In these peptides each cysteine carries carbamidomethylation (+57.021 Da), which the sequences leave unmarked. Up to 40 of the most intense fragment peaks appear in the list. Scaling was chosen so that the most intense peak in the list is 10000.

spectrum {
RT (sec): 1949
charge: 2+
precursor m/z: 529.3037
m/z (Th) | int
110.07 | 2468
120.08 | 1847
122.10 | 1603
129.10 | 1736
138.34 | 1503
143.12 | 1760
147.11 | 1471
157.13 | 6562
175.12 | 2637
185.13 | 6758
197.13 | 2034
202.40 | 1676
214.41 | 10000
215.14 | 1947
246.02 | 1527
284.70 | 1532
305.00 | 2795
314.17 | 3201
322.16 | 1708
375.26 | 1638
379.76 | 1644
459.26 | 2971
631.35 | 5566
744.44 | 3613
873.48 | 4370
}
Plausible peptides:
#1 LAELTAGLNR (99%)
Modifications: none; Error: +0.1 ppm; Matched intensity: 50%; Species: Mycobacterium tuberculosis; Order taken from the database: L1-A2, T5-A6, G7-N9
Labelled peaks: 175.12 y1, 459.26 y4, 631.35 y6, 744.44 y7, 873.48 y8, 185.13 b2, 314.17 b3, 157.13 a2, 215.14 LT internal

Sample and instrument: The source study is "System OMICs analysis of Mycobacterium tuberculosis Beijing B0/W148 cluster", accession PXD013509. The biological source of the sample is Mycobacterium tuberculosis. Sample details: material: cells; medium: Middlebrook 7H9 with OADC; extract: whole-cell lysate, in-gel trypsin digest. For digestion, trypsin was used. The instrument in this experiment was Q Exactive.